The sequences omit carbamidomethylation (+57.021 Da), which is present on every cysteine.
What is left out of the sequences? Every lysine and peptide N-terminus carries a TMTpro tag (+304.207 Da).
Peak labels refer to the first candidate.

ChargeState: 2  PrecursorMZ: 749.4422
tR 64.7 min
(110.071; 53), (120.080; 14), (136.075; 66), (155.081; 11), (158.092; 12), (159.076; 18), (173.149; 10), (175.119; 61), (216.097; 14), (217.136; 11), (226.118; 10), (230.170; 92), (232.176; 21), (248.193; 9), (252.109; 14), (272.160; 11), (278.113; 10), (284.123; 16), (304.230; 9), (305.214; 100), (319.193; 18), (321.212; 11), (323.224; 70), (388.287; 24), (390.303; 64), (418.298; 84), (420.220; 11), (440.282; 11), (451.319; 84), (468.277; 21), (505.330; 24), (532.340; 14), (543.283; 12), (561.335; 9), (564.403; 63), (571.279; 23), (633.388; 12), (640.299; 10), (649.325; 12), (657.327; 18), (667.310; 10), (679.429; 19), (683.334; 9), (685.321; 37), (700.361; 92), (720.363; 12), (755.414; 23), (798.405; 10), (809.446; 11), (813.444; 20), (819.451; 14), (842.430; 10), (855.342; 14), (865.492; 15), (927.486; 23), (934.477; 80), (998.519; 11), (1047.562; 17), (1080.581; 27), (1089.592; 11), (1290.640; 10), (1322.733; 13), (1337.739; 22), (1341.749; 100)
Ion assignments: 451.319 y1 +K; 564.403 y2 +L; 679.429 y3 +D; 865.492 y5 +DA; 1080.581 y7 +SQ; 418.298 b1 +I; 505.330 b2 +S; 633.388 b3 +Q; 819.451 b5 +DA; 934.477 b6 +D; 1047.562 b7 +L; 390.303 a1; 305.214 whole tag
Likeliest peptide: ISQDADLK (99%)
PTMs: only the fixed ones
Chemical formula: C53[13C]14H114N12[15N]4O21
Monoisotopic mass: 1496.8696 Da
Precursor error: +0.2 ppm
Matched intensity: 34%
Bonds covered: 6 of 7
Source protein: Ankycorbin (Rai14, Q9EP71)
Measured neutral mass: 1496.870 Da

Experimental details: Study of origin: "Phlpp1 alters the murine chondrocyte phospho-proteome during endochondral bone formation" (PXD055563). Derived from Mus musculus. The sample: material: chondrocytes; extract: total protein (unenriched); fraction: 02. enzyme=trypsin. The experiment used Orbitrap Fusion Lumos as its mass spectrometer.